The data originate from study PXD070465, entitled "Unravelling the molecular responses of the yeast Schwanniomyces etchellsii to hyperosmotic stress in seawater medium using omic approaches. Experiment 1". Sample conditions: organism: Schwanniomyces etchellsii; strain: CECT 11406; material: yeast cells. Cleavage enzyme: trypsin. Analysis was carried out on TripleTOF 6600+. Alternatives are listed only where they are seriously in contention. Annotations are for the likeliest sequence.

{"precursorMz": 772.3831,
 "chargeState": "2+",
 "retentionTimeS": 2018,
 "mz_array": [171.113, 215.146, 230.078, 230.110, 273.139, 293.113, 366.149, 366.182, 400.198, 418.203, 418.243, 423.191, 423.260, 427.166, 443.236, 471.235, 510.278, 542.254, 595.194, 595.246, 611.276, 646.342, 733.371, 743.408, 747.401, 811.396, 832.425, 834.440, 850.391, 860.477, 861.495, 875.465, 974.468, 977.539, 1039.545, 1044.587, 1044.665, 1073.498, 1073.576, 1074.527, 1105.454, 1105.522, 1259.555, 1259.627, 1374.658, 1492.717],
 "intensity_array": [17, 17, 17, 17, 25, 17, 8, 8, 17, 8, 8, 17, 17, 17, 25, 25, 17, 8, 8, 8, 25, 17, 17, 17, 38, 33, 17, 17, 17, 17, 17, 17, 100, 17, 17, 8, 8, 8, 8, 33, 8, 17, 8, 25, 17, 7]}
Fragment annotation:
* 611.276 = y4
* 811.396 = y6
* 974.468 = y7
* 1259.627 = y9
* 171.113 = b2
* 471.235 = b4
* 733.371 = b6
* 400.198 = int VNW
Match: AVNWVYSIDWYK
Probability: 99%
PTMs: none
Share of listed intensity explained: 31%
Cleavages seen: 6 of 11
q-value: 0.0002
Measured neutral mass: 1542.752 Da